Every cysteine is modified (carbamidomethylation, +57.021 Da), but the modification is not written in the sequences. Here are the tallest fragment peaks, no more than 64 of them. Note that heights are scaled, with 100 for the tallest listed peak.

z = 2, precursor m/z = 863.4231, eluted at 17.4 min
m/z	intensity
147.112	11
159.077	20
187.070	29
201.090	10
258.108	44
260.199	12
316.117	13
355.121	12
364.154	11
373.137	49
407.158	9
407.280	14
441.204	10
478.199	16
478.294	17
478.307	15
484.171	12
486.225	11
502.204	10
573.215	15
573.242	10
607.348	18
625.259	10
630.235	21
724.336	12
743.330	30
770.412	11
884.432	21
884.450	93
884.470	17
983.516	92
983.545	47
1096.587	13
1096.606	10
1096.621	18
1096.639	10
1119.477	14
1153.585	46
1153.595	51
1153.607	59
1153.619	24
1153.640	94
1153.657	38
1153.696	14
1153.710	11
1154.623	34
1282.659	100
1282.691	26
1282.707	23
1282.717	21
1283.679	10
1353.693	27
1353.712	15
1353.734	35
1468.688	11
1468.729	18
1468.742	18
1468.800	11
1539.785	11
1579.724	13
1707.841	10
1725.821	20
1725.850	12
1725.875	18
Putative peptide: DAADAEGLVNYEAFIK
Match confidence: confident, 99%
PTMs: none
Calculated monoisotopic mass: 1724.8257 Da
Precursor error: +3.4 ppm
Protein's organism: Strongyloides stercoralis
Observed mass: 1724.832 Da
Peak labels:
147.112	11	y1
159.077	20	a2
187.070	29	b2
201.090	10	unassigned
258.108	44	b3
260.199	12	y2
316.117	13	unassigned
355.121	12	b4-18
364.154	11	unassigned
373.137	49	b4
407.158	9	NYE internal
407.280	14	unassigned
441.204	10	unassigned
478.199	16	unassigned
478.294	17	unassigned
478.307	15	y4
484.171	12	unassigned
486.225	11	unassigned
502.204	10	unassigned
573.215	15	b6
573.242	10	unassigned
607.348	18	y5
625.259	10	unassigned
630.235	21	b7
724.336	12	unassigned
743.330	30	b8
770.412	11	y6
884.432	21	unassigned
884.450	93	y7
884.470	17	unassigned
983.516	92	y8
983.545	47	unassigned
1096.587	13	unassigned
1096.606	10	y9
1096.621	18	unassigned
1096.639	10	unassigned
1119.477	14	b11
1153.585	46	unassigned
1153.595	51	unassigned
1153.607	59	unassigned
1153.619	24	y10
1153.640	94	unassigned
1153.657	38	unassigned
1153.696	14	unassigned
1153.710	11	unassigned
1154.623	34	unassigned
1282.659	100	y11
1282.691	26	unassigned
1282.707	23	unassigned
1282.717	21	unassigned
1283.679	10	unassigned
1353.693	27	unassigned
1353.712	15	y12
1353.734	35	unassigned
1468.688	11	unassigned
1468.729	18	y13
1468.742	18	unassigned
1468.800	11	unassigned
1539.785	11	y14
1579.724	13	b15
1707.841	10	unassigned
1725.821	20	parent
1725.850	12	unassigned
1725.875	18	unassigned

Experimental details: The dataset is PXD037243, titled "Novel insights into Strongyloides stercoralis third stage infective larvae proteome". The sample material stems from Strongyloides stercoralis. The study characterises the proteome of Strongyloides stercoralis infective third-stage larvae (iL3) cultured from the stool of an infected person. Identified proteins were annotated by GO and InterPro terms and screened for low homology and predicted B-cell epitopes to propose serodiagnostic candidates. There is no comparison between conditions. The digesting enzyme was trypsin. Run on TripleTOF 5600.